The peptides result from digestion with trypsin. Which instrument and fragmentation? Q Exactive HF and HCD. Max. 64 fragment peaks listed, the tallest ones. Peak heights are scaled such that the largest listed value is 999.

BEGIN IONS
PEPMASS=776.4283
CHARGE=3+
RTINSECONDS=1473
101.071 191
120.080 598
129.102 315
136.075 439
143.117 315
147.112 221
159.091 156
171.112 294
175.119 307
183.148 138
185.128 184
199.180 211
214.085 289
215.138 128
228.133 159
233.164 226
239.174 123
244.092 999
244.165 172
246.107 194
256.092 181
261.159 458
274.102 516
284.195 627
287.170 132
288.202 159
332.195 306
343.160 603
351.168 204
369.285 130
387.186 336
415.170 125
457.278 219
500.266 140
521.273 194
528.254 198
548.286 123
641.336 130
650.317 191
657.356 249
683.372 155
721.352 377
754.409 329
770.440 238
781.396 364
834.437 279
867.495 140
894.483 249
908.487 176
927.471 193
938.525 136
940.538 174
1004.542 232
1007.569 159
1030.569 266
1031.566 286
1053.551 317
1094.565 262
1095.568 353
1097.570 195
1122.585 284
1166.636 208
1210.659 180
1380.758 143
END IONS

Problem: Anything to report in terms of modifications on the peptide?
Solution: Yes, this peptide carries oxidation on M22.

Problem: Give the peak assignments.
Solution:
m/z 147.112: y1
m/z 351.168: y3
m/z 521.273: y5
m/z 650.317: y6
m/z 721.352: y7
m/z 834.437: y8
m/z 1004.542: y10
m/z 171.112: b2
m/z 284.195: b3
m/z 1210.659: b12
m/z 1380.758: b14
m/z 129.102: y1-H2O
m/z 287.170: y3-CH4SO
m/z 457.278: y5-CH4SO
m/z 657.356: y7-CH4SO
m/z 770.440: y8-CH4SO
m/z 940.538: y10-CH4SO
m/z 143.117: a2
m/z 228.133: GLG internal
m/z 415.170: GYGH internal
m/z 101.071: immonium Q
m/z 136.075: immonium Y

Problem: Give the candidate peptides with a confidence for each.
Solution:
1. LGIIGYGHIGTQLGILAEGLGM(ox)K (0.99)

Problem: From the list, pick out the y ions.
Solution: y1, y3, y5, y6, y7, y8 and y10.